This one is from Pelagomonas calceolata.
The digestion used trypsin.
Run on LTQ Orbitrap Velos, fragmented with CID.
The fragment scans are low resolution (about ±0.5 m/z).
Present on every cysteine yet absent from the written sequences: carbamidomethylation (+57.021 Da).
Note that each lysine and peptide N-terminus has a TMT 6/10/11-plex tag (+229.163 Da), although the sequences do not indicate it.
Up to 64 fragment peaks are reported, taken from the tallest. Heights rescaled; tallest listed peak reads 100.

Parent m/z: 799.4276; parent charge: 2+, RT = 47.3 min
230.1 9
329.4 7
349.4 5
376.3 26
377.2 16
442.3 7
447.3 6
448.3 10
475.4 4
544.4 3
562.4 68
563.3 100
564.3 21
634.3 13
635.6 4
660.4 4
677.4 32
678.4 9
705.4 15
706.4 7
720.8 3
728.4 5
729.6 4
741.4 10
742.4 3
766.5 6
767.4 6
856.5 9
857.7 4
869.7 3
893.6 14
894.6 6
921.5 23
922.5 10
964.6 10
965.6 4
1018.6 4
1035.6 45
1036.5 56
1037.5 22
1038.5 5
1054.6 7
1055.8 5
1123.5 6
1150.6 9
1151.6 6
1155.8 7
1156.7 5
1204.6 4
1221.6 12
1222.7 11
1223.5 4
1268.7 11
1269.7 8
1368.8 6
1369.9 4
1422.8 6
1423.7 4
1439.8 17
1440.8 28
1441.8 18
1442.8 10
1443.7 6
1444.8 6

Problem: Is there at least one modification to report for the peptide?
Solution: No reportable modification.

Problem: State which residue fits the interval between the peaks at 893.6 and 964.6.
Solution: Observed difference: 71.0. Matching residue: alanine (A). Residue mass: 71.0.

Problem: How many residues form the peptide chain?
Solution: Residues: 11.

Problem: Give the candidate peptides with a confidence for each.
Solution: {"FADAATDDSVK": "99%"}

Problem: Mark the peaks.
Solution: 563.3 = b3 | 562.4 = y3 | 1036.5 = b8 | 1035.6 = y8 | 677.4 = y4 | 376.3 = y1 | 921.5 = b7 | 1037.5 = b8 isotope | 564.3 = b3 isotope | 377.2 = b1 | 705.4 = b5 | 893.6 = y6 | 634.3 = b4 | 1221.6 = y10 | 1222.7 = b10 | 964.6 = y7 | 922.5 = b7 isotope | 448.3 = b2 | 1150.6 = y9 | 678.4 = y4 isotope | 706.4 = b5 isotope | 894.6 = y6 isotope | 1151.6 = y9 isotope | 1123.5 = b9 | 447.3 = y6++ | 349.4 = a1 | 965.6 = y7 isotope | 475.4 = y2 | 660.4 = y4-NH3 | 1223.5 = b10 isotope | 544.4 = y3-H2O

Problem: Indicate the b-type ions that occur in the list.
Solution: b1, b2, b3, b4, b5, b7, b8, b9 and b10.

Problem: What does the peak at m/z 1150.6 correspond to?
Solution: That's y9 at m/z 1150.6, in other words the last 9 residues (DAATDDSVK), charge 1+.